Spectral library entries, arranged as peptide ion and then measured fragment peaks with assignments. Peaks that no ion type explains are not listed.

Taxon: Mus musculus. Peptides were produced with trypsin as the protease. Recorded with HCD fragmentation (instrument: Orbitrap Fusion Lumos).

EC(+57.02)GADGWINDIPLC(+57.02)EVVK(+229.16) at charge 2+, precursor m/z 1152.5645
159.092=0.07[imm. W] 183.149=0.02[internal-IP-CO]
211.144=0.02[internal-IP] 218.059=0.02[internal-C(+57.02)G]
230.077=0.02[internal-ND] 230.170=0.10[intact tag]
244.093=0.03[internal-GAD] 244.108=0.05[internal-GW]
272.070=0.05[b2-H2O] 289.097=0.03[internal-C(+57.02)GA]
290.081=0.05[b2] 301.114=0.03[internal-GADG]
329.092=0.15[b3-H2O] 343.161=0.05[internal-IND]
347.102=0.02[b3] 359.135=0.05[internal-DGW]
371.175=0.05[internal-PLC(+57.02)] 376.276=0.31[y1]
389.149=0.04[internal-C(+57.02)EV] 400.129=0.06[b4-H2O]
404.124=0.05[internal-C(+57.02)GAD] 472.221=0.02[internal-DGWI]
475.345=0.20[y2] 500.218=0.12[internal-PLC(+57.02)E]
515.156=0.06[b5-H2O] 572.177=0.08[b6-H2O]
574.413=0.13[y3] 599.286=0.09[internal-PLC(+57.02)EV]
698.354=0.03[internal-PLC(+57.02)EVV] 703.456=0.09[y4]
748.273=0.04[a7] 758.257=0.07[b7-H2O]
776.267=0.04[b7] 863.486=0.15[y5]
871.340=0.02[b8-H2O] 889.351=0.02[b8]
976.570=0.05[y6] 1055.612=0.04[y7-H2O]
1073.623=1.00[y7] 1186.707=0.13[y8]
1301.734=0.07[y9] 1415.777=0.14[y10]
1528.860=0.07[y11]
Match probability: 99%

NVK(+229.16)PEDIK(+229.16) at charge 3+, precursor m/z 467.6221
186.124=0.28[a2] 197.092=0.07[b2-NH3]
199.108=0.10[internal-PE-CO] 214.119=0.05[b2]
227.103=0.06[internal-PE] 230.170=1.00[intact tag]
277.679=0.03[b3-NH3^2] 286.192=0.02[b3^2]
342.130=0.11[internal-PED] 359.249=0.02[y1-NH3]
376.276=0.36[y1] 406.740=0.02[y5-H2O^2]
415.745=0.03[y5^2] 455.318=0.03[internal-K(+229.16)P]
457.334=0.03[internal-VK(+229.16)] 489.360=0.35[y2]
543.382=0.06[a3] 554.350=0.02[b3-NH3]
571.377=0.13[b3] 584.361=0.01[internal-K(+229.16)PE]
594.374=0.13[y6^2] 604.387=0.30[y3]
699.387=0.06[internal-K(+229.16)PED] 715.419=0.07[y4-H2O]
733.429=0.22[y4] 812.471=0.02[y5-H2O]
830.482=0.32[y5]
Match probability: 99%